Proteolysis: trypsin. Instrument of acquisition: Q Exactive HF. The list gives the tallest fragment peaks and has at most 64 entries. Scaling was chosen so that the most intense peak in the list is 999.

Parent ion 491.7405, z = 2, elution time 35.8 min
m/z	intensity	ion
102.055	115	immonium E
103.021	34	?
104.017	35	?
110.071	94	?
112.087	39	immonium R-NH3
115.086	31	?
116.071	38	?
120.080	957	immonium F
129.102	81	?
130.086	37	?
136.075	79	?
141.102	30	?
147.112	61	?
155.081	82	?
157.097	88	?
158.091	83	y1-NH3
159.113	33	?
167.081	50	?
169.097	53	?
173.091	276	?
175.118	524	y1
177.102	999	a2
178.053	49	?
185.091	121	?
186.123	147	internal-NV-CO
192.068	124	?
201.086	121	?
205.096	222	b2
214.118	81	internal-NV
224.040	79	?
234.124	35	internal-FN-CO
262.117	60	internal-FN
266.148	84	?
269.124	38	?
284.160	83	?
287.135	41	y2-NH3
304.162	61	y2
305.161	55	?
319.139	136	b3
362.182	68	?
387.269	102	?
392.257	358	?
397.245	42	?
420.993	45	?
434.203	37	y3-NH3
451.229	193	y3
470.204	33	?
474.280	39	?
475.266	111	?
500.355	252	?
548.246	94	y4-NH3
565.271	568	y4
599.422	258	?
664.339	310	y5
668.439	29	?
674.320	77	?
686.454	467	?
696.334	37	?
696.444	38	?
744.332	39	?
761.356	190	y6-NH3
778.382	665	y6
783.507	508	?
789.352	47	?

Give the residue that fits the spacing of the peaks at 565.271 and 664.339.
The residue mass of valine (V) is 99.068, which matches the gap of 99.068.

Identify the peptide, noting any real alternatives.
GFNVNFER, 99%

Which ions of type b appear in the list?
b2 and b3.

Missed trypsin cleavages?
No.

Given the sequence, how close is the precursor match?
The theoretical value, m/z 491.7407, yields a relative error of -0.4 ppm.